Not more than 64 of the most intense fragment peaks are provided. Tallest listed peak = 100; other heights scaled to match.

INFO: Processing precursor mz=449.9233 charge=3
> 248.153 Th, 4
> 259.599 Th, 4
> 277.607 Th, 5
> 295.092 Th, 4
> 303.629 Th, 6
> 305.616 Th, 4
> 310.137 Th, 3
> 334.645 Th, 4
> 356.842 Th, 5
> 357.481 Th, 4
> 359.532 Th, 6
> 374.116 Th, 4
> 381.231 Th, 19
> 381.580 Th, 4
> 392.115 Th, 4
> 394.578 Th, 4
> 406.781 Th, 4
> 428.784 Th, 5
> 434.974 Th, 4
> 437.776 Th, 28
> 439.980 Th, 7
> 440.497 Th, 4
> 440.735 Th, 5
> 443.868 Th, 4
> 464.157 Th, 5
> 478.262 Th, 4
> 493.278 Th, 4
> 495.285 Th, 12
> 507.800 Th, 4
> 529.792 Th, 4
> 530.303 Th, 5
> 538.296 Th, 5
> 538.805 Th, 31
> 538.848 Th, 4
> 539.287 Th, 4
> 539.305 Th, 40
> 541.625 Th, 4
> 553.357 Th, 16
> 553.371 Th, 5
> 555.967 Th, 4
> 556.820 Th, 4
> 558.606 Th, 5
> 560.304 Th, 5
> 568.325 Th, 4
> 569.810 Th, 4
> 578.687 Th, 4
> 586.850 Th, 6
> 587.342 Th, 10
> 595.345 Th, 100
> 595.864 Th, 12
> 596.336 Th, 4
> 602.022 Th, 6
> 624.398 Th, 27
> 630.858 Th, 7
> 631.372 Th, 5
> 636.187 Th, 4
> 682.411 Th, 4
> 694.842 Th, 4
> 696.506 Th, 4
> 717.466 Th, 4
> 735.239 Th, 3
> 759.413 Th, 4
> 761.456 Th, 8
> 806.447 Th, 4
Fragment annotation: 553.36 [y4] | 624.40 [y5 +A] | 761.46 [y6 +H] | 381.23 [y6²⁺] | 437.78 [y7²⁺ +L] | 495.29 [y8²⁺ +D] | 538.81 [y9²⁺ +S] | 595.35 [y10²⁺ +L] | 630.86 [y11²⁺ +A] | 529.79 [y9-H2O²⁺] | 539.31 [y9²⁺ iso1]
Suggested sequence: SALSDLHAHKLR (high, 99%)
PTMs: none | Molecular formula: C58H98N20O17 | Theoretical neutral mass: 1346.7419 Da | Precursor mass error: +4.6 ppm | Cleavages seen: 8 of 11 | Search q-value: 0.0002 | Neutral mass: 1346.748 Da

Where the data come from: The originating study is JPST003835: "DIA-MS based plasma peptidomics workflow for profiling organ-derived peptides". Material from Mus musculus was analysed. Experimental condition: material: liver; extract: endogenous peptide extract. Sample preparation did not include digestion with a protease. The mass spectrometer was timsTOF HT.